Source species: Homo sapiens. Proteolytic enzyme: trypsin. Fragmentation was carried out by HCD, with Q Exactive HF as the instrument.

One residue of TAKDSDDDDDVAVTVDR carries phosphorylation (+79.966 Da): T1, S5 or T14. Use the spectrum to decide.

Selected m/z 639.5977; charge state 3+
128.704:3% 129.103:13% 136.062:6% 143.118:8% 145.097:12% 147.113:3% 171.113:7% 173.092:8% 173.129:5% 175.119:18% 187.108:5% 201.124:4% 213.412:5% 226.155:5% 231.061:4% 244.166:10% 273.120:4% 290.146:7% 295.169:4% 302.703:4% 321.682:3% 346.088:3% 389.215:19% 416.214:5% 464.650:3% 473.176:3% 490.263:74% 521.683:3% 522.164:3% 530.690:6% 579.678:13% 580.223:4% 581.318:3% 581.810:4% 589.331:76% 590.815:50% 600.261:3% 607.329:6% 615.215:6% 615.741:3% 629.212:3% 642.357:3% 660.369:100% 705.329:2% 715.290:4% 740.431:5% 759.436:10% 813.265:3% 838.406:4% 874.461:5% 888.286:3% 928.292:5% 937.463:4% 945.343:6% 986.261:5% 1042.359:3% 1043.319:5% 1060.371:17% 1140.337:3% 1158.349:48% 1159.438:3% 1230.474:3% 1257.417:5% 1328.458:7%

Checked against b2 at 173.092 and b4 at 416.214: S5 fits, no fit for T1. ion(s): y4 at 490.263, y5 at 589.331 and y6 at 660.369 | fits: S5 | does not fit: T14. The modification sits at S5, so the peptide is TAKDS[Phospho]DDDDDVAVTVDR.

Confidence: 98%
Labelled peaks: {"y1": 175.12, "y2": 290.15, "y3": 389.22, "y4": 490.26, "y5": 589.33, "y5^2": 295.17, "y6": 660.37, "y7": 759.44, "y8": 874.46, "b2": 173.09, "b4": 416.21, "b7": 813.27, "b8": 928.29, "b8^2": 464.65, "b9": 1043.32, "b9^2": 522.16, "b10": 1158.35, "b10^2": 579.68, "b11": 1257.42, "b11^2": 629.21, "b12": 1328.46, "y2-NH3": 273.12, "y6-H2O": 642.36, "y6-H2O^2": 321.68, "b6-H3PO4": 600.26, "b7-H3PO4": 715.29, "b9-H3PO4": 945.34, "b9-H3PO4^2": 473.18, "b10-H3PO4": 1060.37, "b10-H2O": 1140.34, "b10-H3PO4^2": 530.69, "b11-H3PO4": 1159.44, "b11-H3PO4^2": 580.22, "b12-H3PO4": 1230.47, "b12-H3PO4^2": 615.74, "a2": 145.10, "int VA-CO": 143.12, "int VA": 171.11, "int VT-CO": 173.13, "int VT": 201.12, "int DD": 231.06, "int DDD": 346.09}